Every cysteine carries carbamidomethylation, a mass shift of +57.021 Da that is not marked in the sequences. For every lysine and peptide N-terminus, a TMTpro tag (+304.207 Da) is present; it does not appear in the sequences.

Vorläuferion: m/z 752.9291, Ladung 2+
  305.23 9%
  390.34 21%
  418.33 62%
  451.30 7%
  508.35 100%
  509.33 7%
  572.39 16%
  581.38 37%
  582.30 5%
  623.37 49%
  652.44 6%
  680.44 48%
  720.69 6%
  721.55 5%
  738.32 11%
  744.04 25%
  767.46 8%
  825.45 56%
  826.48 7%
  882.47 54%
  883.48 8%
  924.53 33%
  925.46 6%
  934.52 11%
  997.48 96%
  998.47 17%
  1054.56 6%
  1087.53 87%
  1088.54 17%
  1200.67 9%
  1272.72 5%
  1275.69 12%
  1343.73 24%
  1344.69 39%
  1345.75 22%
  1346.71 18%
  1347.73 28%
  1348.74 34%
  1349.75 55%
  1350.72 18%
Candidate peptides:
1) IYVSDDGK 99%
Modifications: only the fixed ones; Calculated mass: 1503.8430 Da; Precursor mass error: +0.4 ppm; Intensity explained: 71%; Bonds covered: 7 of 7; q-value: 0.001; Neutral mass: 1503.844 Da
Matched peaks: 390.34 -> a1; 418.33 -> b1; 451.30 -> y1; 508.35 -> y2; 509.33 -> y2 isotope; 581.38 -> b2; 582.30 -> b2 isotope; 623.37 -> y3; 652.44 -> a3; 680.44 -> b3; 738.32 -> y4; 744.04 -> parent-H2O(2+); 767.46 -> b4; 825.45 -> y5; 826.48 -> y5 isotope; 882.47 -> b5; 883.48 -> b5 isotope; 924.53 -> y6; 925.46 -> y6 isotope; 997.48 -> b6; 998.47 -> b6 isotope; 1054.56 -> b7; 1087.53 -> y7; 1088.54 -> y7 isotope

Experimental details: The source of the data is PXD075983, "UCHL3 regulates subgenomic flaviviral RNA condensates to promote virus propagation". Sample species: Homo sapiens. Experimental condition: strain: HEK293; material: streptavidin pulldown of cell lysate; extract: biotinylated proteins (BASU proximity labelling, streptavidin enrichment); mixed conditions: ZIKV sfRNA-BoxB or control RNA motif, Zika virus or mock infection. Proteolysis: trypsin. Fragmentation was carried out by CID, with Q Exactive HF as the instrument. MS2 resolution: low (0.5 m/z tolerance).